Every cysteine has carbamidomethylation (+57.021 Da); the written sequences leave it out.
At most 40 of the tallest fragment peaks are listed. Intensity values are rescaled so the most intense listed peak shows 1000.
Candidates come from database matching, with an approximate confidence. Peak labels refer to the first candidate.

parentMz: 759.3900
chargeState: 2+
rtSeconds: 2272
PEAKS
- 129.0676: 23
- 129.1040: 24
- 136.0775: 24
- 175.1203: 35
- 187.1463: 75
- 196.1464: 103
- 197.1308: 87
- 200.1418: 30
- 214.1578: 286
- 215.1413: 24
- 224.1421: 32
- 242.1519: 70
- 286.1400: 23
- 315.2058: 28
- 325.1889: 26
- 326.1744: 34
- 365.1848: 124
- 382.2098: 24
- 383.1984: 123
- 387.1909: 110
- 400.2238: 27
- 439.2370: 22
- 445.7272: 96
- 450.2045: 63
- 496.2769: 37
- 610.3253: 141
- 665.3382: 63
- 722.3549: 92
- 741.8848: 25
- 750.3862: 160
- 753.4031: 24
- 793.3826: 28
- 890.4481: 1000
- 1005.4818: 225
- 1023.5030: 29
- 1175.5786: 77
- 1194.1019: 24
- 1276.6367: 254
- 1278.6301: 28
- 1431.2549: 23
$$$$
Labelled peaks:
| m/z | ion |
|---|---|
| 129.0676 | internal AG |
| 136.0775 | imm Y |
| 175.1203 | y1 |
| 187.1463 | internal IT-CO |
| 197.1308 | internal IT-H2O |
| 214.1578 | a2 |
| 215.1413 | internal IT |
| 224.1421 | b2-H2O |
| 242.1519 | b2 |
| 315.2058 | a3 |
| 325.1889 | b3-H2O |
| 326.1744 | b3-NH3 |
| 382.2098 | b4-H2O |
| 383.1984 | b4-NH3 |
| 387.1909 | internal TGLD |
| 400.2238 | b4 |
| 439.2370 | y3 |
| 445.7272 | y8²⁺ |
| 496.2769 | b5-NH3 |
| 610.3253 | b6-H2O |
| 665.3382 | y5 |
| 722.3549 | y6 |
| 750.3862 | precursor-H2O²⁺ |
| 793.3826 | y7 |
| 890.4481 | y8 |
| 1005.4818 | y9 |
| 1175.5786 | y11 |
| 1276.6367 | y12 |
Candidate: QITGLDPAGPEYTR, confident
Modifications: none; Chemical formula: C66H104N18O23; Bond coverage: 10 of 13; Protein's organism: Homo sapiens; Precursor neutral mass: 1516.765 Da

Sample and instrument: The sample is from Homo sapiens. MS/MS fragmentation: HCD.